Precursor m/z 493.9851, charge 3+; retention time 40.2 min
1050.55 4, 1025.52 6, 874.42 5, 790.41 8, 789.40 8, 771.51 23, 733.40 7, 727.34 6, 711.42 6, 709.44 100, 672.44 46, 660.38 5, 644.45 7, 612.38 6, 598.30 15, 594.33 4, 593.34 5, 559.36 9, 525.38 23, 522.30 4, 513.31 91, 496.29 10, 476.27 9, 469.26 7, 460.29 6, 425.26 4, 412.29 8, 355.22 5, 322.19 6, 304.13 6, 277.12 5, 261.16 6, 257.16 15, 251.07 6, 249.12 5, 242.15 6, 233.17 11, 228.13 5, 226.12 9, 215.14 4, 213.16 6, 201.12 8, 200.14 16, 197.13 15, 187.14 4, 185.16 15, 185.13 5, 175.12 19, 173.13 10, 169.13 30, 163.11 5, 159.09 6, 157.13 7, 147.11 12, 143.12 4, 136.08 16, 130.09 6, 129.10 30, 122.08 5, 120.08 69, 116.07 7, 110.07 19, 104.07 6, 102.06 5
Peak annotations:
mz,ion
175.12,y1 +R
513.31,y4 +PQI
257.16,y4^2
612.38,y5 +V
709.44,y6 +P
355.22,y6^2
200.14,b2 +KA
412.29,b4 +IV
525.38,b5 +I
672.44,b6 +F
771.51,b7 +V
496.29,y4-17
644.45,a6
157.13,int AI-28
169.13,int VP-28
185.13,int AI
185.16,int IV-28
197.13,int VP
213.16,int IV
226.12,int PQ
233.17,int IF-28
242.15,int QI
261.16,int IF
120.08,F immonium
Best hit: KAIVIFVPVPQIR (confidence 0.99)
Mods: none | Formula: C72H122N18O15 | Theoretical neutral mass: 1478.9337 Da | Mass error: -0.2 ppm | Intensity explained: 65% | Bonds covered: 8 of 12

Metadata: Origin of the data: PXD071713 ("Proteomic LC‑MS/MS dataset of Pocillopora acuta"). Taxon: Pocillopora acuta. Recorded for this sample: material: whole larvae (pool of 10); time: stage 4 settler. The proteins underwent trypsin digestion. Mass spectrometer Q Exactive HF, fragmentation HCD.